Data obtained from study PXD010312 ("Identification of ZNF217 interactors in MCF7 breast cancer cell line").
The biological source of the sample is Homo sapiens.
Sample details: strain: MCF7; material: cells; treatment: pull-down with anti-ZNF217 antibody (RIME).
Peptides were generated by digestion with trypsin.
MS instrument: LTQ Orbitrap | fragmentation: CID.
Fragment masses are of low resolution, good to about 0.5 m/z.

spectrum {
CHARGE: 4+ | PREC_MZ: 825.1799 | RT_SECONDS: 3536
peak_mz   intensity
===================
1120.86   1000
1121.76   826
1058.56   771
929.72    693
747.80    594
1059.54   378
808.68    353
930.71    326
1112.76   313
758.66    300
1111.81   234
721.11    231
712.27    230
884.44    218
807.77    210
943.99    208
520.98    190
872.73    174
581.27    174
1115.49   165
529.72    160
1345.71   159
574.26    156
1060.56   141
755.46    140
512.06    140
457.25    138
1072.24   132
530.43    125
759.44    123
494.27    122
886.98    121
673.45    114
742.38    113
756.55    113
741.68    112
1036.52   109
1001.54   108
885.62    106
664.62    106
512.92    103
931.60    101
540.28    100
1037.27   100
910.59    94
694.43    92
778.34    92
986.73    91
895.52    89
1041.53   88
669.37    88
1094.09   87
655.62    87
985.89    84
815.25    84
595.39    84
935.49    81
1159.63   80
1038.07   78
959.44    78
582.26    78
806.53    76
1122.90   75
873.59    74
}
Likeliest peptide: SKLQQGLESSPATINEVVQVHAAESISSPYK
Match confidence: very high
PTMs: none; Elemental formula: C143H233N39O50; Mass error: +0.5 ppm; Explained intensity: 50%; Bond coverage: 15 of 30; Protein: Zinc finger protein 217 (ZNF217, O75362); Observed mass: 3296.690 Da; Order not shown by the fragments: S1-Q4, Q5-L7, E16-V17, V18-V20, H21-A23, E24-S25, S28-K31
Fragment matches: y4 at 494.27 | y5 at 581.27 | y6 at 694.43 | y8 at 910.59 | y11²⁺ at 595.39 | y14²⁺ at 758.66 | y16²⁺ at 872.73 | y17²⁺ at 929.72 | y18²⁺ at 985.89 | y19²⁺ at 1036.52 | y20²⁺ at 1072.24 | y21²⁺ at 1120.86 | y21³⁺ at 747.80 | b4 at 457.25 | b7 at 755.46 | b8 at 884.44 | b10 at 1058.56 | b10²⁺ at 529.72 | b13²⁺ at 664.62 | b14²⁺ at 721.11 | b15²⁺ at 778.34 | b10-NH3 at 1041.53 | y5 M+1 at 582.26 | b8 M+1 at 885.62 | b10 M+1 at 1059.54